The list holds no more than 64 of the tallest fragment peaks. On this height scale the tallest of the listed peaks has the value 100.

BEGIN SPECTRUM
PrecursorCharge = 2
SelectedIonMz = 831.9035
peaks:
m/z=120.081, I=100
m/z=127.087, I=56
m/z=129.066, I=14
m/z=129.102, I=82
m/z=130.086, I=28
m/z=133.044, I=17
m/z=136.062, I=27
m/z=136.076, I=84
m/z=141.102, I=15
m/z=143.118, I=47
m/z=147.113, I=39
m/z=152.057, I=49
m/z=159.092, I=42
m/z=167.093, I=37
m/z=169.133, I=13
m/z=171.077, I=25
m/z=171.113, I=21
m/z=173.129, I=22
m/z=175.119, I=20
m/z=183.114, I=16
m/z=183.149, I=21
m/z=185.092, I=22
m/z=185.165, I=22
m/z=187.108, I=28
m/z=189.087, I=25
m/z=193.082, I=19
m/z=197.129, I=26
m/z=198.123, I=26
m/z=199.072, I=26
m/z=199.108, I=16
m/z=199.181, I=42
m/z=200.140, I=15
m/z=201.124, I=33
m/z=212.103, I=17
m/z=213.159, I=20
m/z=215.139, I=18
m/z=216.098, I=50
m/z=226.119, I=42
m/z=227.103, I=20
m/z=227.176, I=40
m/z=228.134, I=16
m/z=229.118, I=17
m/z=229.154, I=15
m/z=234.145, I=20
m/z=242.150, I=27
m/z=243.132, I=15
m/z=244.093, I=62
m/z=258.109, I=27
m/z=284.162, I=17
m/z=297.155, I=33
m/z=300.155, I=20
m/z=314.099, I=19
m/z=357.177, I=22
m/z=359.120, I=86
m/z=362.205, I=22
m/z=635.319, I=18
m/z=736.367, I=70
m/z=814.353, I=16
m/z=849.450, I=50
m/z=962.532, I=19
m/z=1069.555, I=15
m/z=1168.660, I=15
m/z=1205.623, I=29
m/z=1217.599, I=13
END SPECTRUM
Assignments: 147.113 is y1, 234.145 is y2, 362.205 is y3, 635.319 is y5, 736.367 is y6, 849.450 is y7, 962.532 is y8, 1205.623 is y10, 244.093 is b2, 359.120 is b3, 814.353 is b7, 129.102 is y1-H2O, 130.086 is y1-NH3, 216.098 is a2, 357.177 is internal-DQL, 133.044 is immonium C(cam)
Best hit: (+57.02)-GEDVDQLITC(+57.02)IQSK [65%]; or GE(+57.02)DVDQLITC(+57.02)IQSK [10%]
The site of the modification is ambiguous.

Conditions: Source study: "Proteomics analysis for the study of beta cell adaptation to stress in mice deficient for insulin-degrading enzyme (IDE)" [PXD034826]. Source organism: Mus musculus. Sample details: strain: NOD; material: pancreatic islets. enzyme=trypsin. MS/MS acquired on timsTOF. Processing: isotope clusters collapsed and converted to charge 1; other peaks left as measured.